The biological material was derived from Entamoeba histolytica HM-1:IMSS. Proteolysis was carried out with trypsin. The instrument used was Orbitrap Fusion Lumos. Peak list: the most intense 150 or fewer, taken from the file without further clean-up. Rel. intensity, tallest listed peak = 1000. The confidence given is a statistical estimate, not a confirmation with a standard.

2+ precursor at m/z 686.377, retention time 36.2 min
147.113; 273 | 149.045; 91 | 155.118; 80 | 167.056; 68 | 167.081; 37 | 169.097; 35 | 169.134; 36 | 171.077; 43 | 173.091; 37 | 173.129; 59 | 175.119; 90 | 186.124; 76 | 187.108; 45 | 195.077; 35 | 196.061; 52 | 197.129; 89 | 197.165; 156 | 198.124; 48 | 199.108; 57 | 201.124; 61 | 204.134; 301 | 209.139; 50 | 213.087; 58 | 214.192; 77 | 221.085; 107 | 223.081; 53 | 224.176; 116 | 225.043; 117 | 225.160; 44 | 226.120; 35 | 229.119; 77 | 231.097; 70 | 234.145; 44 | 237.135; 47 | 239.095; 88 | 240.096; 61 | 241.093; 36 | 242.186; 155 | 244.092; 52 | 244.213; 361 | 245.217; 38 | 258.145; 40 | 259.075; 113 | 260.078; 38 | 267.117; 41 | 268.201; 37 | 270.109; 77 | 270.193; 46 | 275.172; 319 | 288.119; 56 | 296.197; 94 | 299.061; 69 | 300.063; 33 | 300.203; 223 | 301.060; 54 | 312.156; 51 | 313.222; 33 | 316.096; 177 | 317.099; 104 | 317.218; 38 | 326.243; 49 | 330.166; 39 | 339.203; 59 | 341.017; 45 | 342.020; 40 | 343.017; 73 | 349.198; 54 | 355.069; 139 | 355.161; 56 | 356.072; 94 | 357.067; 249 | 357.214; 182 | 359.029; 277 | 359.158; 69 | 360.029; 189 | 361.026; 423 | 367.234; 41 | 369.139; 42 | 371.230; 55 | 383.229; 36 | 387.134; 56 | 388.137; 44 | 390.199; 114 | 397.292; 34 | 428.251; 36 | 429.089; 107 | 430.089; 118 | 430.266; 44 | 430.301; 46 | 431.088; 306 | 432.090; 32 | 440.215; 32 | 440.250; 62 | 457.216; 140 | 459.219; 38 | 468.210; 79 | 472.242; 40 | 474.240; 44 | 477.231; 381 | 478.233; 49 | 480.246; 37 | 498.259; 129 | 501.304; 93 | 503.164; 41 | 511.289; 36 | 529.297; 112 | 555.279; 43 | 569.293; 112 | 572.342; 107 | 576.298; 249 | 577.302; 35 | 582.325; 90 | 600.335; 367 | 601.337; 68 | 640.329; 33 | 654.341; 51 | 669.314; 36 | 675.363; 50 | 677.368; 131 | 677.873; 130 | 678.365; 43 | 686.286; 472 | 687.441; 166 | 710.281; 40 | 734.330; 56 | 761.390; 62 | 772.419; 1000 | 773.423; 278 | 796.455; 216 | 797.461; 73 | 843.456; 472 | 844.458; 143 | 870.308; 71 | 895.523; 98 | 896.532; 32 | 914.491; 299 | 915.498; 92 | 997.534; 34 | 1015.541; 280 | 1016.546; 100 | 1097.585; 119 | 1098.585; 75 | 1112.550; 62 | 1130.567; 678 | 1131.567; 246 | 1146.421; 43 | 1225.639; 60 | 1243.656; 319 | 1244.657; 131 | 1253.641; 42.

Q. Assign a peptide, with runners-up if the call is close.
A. {"KLDTAAPVVSDAGK": "99%"}

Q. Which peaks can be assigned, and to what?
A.
y1: 147.11
y2: 204.13
y3: 275.17
y4: 390.20
y5: 477.23
y6: 576.30
y7: 675.36
y8: 772.42
y9: 843.46
y10: 914.49
y11: 1015.54
y12: 1130.57
y13: 1243.66
b2: 242.19
b3: 357.21
b5: 529.30
b6: 600.34
b7++: 349.20
b8: 796.46
b9: 895.52
b11: 1097.59
b13: 1225.64
y2-H2O: 186.12
y2-NH3: 187.11
y3-NH3: 258.15
y5-H2O: 459.22
y11-H2O: 997.53
y12-H2O: 1112.55
b2-H2O: 224.18
b2-NH3: 225.16
b3-H2O: 339.20
b4-H2O: 440.25
b5-H2O: 511.29
b6-H2O: 582.33
a2: 214.19
a5: 501.30
a6: 572.34
precursor-H2O++: 677.37
int AP: 169.10
int PV-CO: 169.13
int TA: 173.09
int PV: 197.13
int LD-CO: 201.12
int LD: 229.12
int DAG: 244.09
int DTA-H2O: 270.11
int DTA: 288.12
int PVV: 296.20
int LDT-H2O: 312.16
int LDT: 330.17
int DTAA: 359.16
int APVV: 367.23
int PVVS: 383.23
int PVVSD: 498.26
int PVVSDA: 569.29
y5 iso1: 478.23
y6 iso1: 577.30
b6 iso1: 601.34
precursor-H2O++ iso1: 677.87
y8 iso1: 773.42
b8 iso1: 797.46
y9 iso1: 844.46
b9 iso1: 896.53
y10 iso1: 915.50
y11 iso1: 1016.55
b11 iso1: 1098.59
y12 iso1: 1131.57
y13 iso1: 1244.66